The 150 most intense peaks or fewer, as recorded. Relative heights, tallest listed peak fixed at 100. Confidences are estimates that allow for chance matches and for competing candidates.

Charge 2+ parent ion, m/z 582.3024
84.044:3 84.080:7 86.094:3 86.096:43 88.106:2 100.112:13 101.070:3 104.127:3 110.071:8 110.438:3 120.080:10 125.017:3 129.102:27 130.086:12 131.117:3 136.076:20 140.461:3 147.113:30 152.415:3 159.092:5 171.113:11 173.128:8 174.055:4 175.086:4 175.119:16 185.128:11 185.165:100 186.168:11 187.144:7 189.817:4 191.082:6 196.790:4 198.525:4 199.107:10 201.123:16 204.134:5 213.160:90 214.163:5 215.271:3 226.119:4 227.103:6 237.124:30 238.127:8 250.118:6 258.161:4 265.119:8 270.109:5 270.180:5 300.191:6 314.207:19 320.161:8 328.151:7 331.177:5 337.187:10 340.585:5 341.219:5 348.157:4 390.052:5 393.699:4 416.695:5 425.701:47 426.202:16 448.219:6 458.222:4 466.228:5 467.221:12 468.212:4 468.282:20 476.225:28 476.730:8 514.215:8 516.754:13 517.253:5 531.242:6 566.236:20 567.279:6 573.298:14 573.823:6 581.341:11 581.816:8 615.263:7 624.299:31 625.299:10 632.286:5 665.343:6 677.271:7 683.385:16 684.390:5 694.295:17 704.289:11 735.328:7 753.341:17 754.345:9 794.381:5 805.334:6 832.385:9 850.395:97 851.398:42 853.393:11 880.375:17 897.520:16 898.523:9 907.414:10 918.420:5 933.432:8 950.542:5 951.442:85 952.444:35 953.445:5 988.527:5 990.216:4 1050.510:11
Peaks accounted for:
y1 +K 147.113
y2 +W(kyn) 337.187
y3 +E 466.228
y4 +T 567.279
y5 +G 624.299
y6 +E 753.341
y7 +P 850.395
y7^2 425.701
y8 +T 951.442
y8^2 476.225
y9 +V 1050.510
b2 +IV 213.160
b3 +T 314.207
y1-18 129.102
y1-17 130.086
y2-17 320.161
y3-18 448.219
y6-18 735.328
y7-18 832.385
y7-18^2 416.695
y8-18 933.432
y8-18^2 467.221
y9-18^2 516.754
a2 185.165
prec-18^2 573.298
internal TP-28 171.113
internal VT-28 173.128
internal TP 199.107
internal VT 201.123
internal PE 227.103
internal TPE 328.151
internal PEGTE 514.215
internal PEGTEW(kyn) 704.289
imm(E-18) 84.044
imm(K-17) 84.080
imm(L/I) 86.096
imm(W) 159.092
a2 13C 186.168
b2 13C 214.163
y7^2 13C 426.202
y8^2 13C 476.730
y9-18^2 13C 517.253
y5 13C 625.299
y6 13C 754.345
y7 13C 851.398
y8 13C 952.444
y8 13C2 953.445
Leading candidate: IVTPEGTEW(kyn)K
ID confidence: 90%
Monoisotopic mass: 1162.5870 Da | Share of listed intensity explained: 67% | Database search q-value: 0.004 | Source protein: 50S ribosomal protein L7/L12 (CUB97_02415, A0A2M8MB88) | Organism: Prevotella intermedia | Neutral mass: 1162.590 Da

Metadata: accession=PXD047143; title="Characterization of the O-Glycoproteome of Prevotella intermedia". The sample is from Prevotella intermedia ATCC 25611 = DSM 20706. Recorded for this sample: strain: ATCC 25611. The protein sample was treated with trypsin for digestion. Analysis was carried out on Orbitrap Fusion Lumos.